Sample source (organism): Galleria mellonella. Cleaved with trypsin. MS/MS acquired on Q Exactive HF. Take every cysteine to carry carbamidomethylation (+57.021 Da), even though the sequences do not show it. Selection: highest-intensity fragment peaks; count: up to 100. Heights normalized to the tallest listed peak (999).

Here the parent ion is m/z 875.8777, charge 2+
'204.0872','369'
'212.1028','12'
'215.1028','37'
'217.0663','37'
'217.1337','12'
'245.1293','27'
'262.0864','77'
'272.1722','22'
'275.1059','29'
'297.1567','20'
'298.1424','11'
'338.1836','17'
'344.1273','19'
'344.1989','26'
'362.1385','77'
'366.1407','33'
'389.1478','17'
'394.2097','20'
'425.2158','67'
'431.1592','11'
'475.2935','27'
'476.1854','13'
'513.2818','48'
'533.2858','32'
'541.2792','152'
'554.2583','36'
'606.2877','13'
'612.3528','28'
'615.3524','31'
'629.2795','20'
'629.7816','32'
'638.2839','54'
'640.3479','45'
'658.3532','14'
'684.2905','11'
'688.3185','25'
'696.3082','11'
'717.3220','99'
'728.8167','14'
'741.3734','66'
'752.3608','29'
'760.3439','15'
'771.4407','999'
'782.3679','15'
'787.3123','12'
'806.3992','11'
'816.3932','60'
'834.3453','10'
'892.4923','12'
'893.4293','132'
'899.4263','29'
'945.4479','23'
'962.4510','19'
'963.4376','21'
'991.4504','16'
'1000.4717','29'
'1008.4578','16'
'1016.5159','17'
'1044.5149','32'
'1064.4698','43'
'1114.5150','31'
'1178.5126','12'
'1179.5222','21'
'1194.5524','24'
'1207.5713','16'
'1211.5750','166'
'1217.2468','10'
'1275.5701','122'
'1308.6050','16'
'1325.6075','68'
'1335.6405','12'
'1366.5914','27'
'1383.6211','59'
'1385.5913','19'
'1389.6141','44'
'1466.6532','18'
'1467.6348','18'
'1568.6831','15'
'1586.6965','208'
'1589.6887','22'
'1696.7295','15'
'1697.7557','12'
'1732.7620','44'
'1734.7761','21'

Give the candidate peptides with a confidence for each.
DVM(ox)NPNTM(ox)VYESYR (99%)

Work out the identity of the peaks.
y_10-64 1211.5750, y_10 1275.5701, y_5 717.3220, b_3 362.1385, y_11-64 1325.6075, y_3 425.2158, y_6 816.3932, y_10^2 638.2839, y_11 1389.6141, y_8 1064.4698, b_2 215.1028, y_4 554.2583, y_10-17^2 629.7816, y_9-64 1114.5150, y_8-64 1000.4717, y_7-64 899.4263, y_10-18^2 629.2795, b_3-18 344.1273, y_2 338.1836, b_4 476.1854, y_10-64^2 606.2877, y_9 1178.5126, b_3-64 298.1424